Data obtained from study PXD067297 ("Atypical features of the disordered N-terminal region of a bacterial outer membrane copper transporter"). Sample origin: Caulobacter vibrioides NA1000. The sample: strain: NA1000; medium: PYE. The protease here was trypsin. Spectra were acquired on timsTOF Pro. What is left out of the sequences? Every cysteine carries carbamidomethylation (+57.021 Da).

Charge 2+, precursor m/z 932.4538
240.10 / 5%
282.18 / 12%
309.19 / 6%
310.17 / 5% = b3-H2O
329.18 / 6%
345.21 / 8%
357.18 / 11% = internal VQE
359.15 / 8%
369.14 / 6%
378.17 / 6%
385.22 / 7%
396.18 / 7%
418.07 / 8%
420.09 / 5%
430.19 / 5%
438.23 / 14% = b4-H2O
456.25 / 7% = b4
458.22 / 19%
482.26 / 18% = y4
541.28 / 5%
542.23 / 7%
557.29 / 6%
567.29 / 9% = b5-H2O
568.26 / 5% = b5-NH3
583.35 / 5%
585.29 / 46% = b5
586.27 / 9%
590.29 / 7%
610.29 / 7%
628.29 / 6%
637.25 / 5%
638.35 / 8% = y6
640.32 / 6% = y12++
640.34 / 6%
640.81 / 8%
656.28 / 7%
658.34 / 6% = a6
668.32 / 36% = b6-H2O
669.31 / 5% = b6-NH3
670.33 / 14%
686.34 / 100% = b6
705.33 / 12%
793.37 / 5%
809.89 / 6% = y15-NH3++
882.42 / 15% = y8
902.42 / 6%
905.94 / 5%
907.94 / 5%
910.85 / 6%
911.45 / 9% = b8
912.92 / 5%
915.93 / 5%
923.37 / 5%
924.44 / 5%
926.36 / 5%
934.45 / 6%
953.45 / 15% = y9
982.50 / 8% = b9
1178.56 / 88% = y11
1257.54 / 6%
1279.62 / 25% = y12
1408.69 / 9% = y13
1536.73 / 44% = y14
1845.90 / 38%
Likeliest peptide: EVVQETPQAEDGVTYAK (near certain)
Mods: none | Chemical formula: C80H126N20O31 | Share of listed intensity explained: 61% | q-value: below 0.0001 | From protein: Methionyl-tRNA formyltransferase (fmt, B8GYF1) | Residues the ladder does not order: E1-V3, P7-Q8, E10-D11, G12-V13, T14-K17